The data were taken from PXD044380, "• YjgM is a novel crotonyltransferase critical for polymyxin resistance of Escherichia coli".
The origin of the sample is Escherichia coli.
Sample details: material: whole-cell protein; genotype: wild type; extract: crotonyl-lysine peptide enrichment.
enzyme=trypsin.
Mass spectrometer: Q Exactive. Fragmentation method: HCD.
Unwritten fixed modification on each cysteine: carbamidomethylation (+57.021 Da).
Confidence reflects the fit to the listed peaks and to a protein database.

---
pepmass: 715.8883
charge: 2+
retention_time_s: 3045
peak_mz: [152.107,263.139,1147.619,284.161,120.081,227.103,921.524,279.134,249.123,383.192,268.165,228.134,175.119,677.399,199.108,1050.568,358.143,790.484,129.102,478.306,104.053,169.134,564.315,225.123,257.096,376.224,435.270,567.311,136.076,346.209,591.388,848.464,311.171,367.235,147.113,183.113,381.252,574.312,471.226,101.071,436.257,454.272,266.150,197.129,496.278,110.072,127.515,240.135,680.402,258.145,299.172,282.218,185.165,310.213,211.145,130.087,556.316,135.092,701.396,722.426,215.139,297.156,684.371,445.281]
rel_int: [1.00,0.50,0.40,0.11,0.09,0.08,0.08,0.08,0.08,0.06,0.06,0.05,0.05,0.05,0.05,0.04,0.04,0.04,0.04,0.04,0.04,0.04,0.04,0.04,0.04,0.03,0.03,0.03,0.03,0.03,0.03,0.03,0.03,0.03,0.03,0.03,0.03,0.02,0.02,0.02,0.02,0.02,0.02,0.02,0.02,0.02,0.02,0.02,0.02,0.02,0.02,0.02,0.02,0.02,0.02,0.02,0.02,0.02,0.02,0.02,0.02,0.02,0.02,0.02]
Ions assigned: y1 175.119, y3 435.270, y4 564.315, y5 677.399, y6 790.484, y7 921.524, y8 1050.568, y9 1147.619, y9^2+ 574.312, b2 284.161, b2-18 266.150, int. PEM 358.143, int. PEML 471.226, imm(M) 104.053, imm(F) 120.081
Peptide: SK(cr)PEMLIELFR
Confidence: 99%
Modifications: crotonylation on K2 | Elemental formula: C66H107N15O18S | Intensity explained: 27% | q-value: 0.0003 | From protein: Transcription termination/antitermination protein NusA (nusA, P0AFF8) | Taxon: Escherichia coli | Neutral mass: 1429.762 Da